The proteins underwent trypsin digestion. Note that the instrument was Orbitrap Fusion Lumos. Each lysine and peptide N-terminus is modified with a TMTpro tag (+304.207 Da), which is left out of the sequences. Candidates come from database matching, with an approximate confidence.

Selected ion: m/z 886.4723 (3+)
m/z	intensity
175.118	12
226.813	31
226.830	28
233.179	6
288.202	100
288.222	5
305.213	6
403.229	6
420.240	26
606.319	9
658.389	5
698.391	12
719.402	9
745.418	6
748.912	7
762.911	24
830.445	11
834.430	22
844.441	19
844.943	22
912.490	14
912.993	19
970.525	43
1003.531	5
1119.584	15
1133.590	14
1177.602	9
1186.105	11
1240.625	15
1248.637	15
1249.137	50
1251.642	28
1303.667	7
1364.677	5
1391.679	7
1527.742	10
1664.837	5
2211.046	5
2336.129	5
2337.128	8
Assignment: N(deam)WIDKEEYPQSAAIDLR
Match confidence: 99%
PTMs: deamidation on N1
Precursor mass error: -1.6 ppm
Cleavages seen: 13 of 16
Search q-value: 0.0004
Residues the ladder does not order: P9-Q10, A12-I14
Identified fragments:
  175.118 y1
  288.202 y2
  403.229 y3
  658.389 y6
  745.418 y7
  970.525 y9
  1133.590 y10
  1391.679 y12
  912.490 y13^2
  1119.584 y16^2
  420.240 b1
  606.319 b2
  719.402 b3
  834.430 b4
  698.391 b6^2
  762.911 b7^2
  844.441 b8^2
  305.213 tag ion
  844.943 b8^2 iso1
  912.993 y13^2 iso1